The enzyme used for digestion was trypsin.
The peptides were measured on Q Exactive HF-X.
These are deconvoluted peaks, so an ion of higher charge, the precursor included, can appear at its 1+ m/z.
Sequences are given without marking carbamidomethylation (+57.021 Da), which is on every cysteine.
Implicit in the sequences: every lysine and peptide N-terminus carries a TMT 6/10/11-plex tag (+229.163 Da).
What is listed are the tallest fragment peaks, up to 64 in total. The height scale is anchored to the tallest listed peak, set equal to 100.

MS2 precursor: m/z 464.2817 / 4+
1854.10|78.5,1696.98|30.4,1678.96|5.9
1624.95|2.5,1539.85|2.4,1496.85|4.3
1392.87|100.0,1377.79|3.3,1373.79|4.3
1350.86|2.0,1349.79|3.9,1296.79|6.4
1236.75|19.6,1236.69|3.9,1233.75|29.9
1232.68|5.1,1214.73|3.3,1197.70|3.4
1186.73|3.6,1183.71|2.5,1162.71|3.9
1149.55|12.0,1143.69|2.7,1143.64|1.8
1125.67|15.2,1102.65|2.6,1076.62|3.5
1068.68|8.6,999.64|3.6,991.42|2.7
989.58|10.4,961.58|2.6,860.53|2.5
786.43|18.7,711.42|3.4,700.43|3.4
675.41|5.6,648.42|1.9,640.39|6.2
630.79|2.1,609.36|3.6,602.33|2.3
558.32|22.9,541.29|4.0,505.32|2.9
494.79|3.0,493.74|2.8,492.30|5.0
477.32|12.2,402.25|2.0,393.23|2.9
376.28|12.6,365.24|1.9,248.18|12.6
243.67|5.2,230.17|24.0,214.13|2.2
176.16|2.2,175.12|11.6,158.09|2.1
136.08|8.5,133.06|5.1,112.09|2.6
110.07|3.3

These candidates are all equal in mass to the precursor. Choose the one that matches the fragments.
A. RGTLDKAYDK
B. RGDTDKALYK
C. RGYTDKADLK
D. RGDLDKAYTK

The answer is RGDLDKAYTK, option D. Looking at matched b and y ions, we get 2 for A, 3 for B, 1 for C and 12 for D.

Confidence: very high, 99%
Annotation: 376.28 = y1; 477.32 = y2; 640.39 = y3; 711.42 = y4; 1068.68 = y5; 1183.71 = y6; 1296.79 = y7; 558.32 = b3; 786.43 = b5; 1143.69 = b6; 1214.73 = b7; 1377.79 = b8; 541.29 = b3-NH3; 1197.70 = b7-NH3; 1186.73 = a7; 1349.79 = a8; 1854.10 = prec; 112.09 = immonium R-NH3; 136.08 = immonium Y; 230.17 = whole tag